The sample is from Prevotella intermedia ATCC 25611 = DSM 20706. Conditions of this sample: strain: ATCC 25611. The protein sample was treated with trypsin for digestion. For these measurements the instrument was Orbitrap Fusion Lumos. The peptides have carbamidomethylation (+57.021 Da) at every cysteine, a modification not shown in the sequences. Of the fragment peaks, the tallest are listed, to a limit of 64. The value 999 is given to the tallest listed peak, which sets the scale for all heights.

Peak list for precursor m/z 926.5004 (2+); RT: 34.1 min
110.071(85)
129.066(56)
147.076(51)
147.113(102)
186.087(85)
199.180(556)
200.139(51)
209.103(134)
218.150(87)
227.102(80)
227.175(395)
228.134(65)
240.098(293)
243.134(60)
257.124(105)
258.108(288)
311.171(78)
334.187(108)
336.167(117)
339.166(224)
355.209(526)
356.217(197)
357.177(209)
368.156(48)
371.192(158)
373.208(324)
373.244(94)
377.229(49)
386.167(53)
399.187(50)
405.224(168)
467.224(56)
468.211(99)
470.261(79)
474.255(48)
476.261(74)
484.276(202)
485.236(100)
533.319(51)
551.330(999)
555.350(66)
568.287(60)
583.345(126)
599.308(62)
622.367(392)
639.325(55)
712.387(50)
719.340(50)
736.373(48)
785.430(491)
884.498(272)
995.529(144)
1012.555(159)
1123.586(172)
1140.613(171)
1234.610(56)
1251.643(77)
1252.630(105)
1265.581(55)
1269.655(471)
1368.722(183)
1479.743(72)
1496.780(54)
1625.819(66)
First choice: LIEQVEQQVYAPVHAK - almost certain, 99%
Mods: none
Error: -1.5 ppm
Share of listed intensity explained: 81%
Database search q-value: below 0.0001
Peak annotations:
- immonium H, 110.071
- y1+, 147.113
- a2+, 199.180
- y2-H2O+, 200.139
- int HA, 209.103
- y2+, 218.150
- b2+, 227.175
- int QV, 228.134
- int EQ-H2O, 240.098
- int IE, 243.134
- int EQ, 258.108
- int PVH, 334.187
- int EQV-H2O, 339.166
- y3+, 355.209
- b3+, 356.217
- int EQV, 357.177
- int EQQ-H2O, 368.156
- int IEQ, 371.192
- int EQQ, 386.167
- int APVH, 405.224
- int IEQV, 470.261
- b4+, 484.276
- int QVEQ, 485.236
- y5+, 551.330
- a5+, 555.350
- b5+, 583.345
- y6+, 622.367
- b6+, 712.387
- y7+, 785.430
- y8+, 884.498
- y9-NH3+, 995.529
- y9+, 1012.555
- y10-NH3+, 1123.586
- y10+, 1140.613
- y11-H2O+, 1251.643
- y11-NH3+, 1252.630
- y11+, 1269.655
- y12+, 1368.722
- y13+, 1496.780
- y14+, 1625.819
Probably mixed in: NAATQIHLDADNLTPEK (2+, m/z 925.97): b2+ 186.087, b3+ 257.124, y3+ 373.208, y4+ 474.255, b7+ 736.373